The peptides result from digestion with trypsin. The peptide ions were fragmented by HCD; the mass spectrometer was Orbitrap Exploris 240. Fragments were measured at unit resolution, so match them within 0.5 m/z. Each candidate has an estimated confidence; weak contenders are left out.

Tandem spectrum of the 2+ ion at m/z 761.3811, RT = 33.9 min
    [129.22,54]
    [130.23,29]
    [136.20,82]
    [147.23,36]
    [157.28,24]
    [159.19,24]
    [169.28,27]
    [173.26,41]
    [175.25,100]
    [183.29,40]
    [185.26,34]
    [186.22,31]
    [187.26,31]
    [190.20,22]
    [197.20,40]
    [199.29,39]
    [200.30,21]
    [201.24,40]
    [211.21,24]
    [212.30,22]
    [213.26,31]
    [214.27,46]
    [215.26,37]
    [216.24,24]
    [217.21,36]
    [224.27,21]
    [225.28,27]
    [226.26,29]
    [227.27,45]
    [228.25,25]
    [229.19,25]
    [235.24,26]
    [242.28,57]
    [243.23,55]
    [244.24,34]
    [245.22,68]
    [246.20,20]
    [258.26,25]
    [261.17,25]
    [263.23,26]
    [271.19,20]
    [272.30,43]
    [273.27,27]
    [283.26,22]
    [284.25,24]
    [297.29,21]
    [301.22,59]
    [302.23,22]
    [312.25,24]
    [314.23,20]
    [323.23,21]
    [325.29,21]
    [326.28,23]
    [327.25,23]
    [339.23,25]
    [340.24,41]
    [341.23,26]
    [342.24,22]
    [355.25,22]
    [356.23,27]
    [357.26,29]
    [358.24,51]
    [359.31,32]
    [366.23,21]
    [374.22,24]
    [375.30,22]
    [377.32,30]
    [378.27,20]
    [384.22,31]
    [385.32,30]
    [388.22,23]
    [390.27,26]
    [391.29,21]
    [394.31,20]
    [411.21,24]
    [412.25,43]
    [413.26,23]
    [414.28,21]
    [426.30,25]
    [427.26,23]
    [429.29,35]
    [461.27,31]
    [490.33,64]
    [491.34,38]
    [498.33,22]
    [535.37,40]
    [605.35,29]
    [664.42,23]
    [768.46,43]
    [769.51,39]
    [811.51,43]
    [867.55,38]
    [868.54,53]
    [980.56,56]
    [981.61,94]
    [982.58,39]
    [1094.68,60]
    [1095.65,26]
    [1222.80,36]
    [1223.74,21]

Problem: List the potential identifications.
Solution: DGQGAILVYDVTDR [99%]

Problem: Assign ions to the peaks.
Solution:
175.25: y1
391.29: y3
490.33: y4
605.35: y5
768.46: y6
867.55: y7
980.56: y8
173.26: b2
301.22: b3
358.24: b4
429.29: b5
157.28: y1-H2O
374.22: y3-NH3
283.26: b3-H2O
284.25: b3-NH3
340.24: b4-H2O
411.21: b5-H2O
412.25: b5-NH3
136.20: immonium Y

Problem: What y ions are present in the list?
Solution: y1, y3, y4, y5, y6, y7 and y8.

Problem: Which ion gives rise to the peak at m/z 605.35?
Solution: The annotation at m/z 605.35 is y5, which stands for the last 5 residues (DVTDR), charge 1+.